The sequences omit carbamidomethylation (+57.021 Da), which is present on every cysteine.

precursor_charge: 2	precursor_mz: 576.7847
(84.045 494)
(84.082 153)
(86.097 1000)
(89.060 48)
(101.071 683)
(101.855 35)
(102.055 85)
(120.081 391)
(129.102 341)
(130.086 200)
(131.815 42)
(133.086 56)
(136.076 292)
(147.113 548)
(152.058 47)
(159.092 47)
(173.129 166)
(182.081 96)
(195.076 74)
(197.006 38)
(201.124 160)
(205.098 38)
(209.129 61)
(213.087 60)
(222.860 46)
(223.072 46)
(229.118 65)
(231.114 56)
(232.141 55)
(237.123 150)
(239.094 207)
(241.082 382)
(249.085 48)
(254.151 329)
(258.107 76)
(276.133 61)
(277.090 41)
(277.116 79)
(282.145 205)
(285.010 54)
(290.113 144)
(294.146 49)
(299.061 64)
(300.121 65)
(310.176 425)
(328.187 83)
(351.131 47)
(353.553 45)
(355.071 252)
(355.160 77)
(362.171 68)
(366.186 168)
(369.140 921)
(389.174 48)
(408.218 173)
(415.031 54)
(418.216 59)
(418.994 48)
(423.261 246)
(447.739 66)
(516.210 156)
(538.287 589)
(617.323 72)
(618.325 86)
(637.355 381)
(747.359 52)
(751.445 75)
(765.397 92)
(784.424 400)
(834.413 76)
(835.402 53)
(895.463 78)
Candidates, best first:
1. (pyro)-QEQFVDLYK	almost certain
Monoisotopic mass: 1151.5499 Da | Mass error: +4.3 ppm | Explained intensity: 69% | Protein: Endoplasmic reticulum transmembrane helix translocase (ATP13A1, Q9HD20) | Protein's organism: Homo sapiens | Measured neutral mass: 1151.555 Da | Stretches of unproven order: Q1-E2
Peak annotations: {"y1": 147.113, "y2": 310.176, "y3": 423.261, "y4": 538.287, "y5": 637.355, "y6": 784.424, "b2": 241.082, "b3": 369.140, "b4": 516.210, "y1-H2O": 129.102, "y1-NH3": 130.086, "y7-NH3": 895.463, "y7-H2O++": 447.739, "b2-H2O": 223.072, "b3-H2O": 351.131, "a1": 84.045, "a2": 213.087, "internal DL-CO": 201.124, "internal DL": 229.118, "internal EQ": 258.107, "internal QF": 276.133, "internal VDL": 328.187, "internal FVD": 362.171, "immonium K-NH3": 84.082, "immonium L/I": 86.097, "immonium Q": 101.071, "immonium E": 102.055, "immonium F": 120.081, "immonium Y": 136.076}

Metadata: The material is from Homo sapiens. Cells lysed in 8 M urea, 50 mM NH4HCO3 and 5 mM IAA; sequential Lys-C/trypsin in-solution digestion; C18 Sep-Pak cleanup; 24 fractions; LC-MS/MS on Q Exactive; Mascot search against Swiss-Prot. Conditions of this sample: run type: fraction series; strain: MHCC97H; material: cells; health: hepatocellular carcinoma; method: Q Exactive, data-dependent LC-MS/MS; fraction: fraction 1. Fragmentation type: HCD.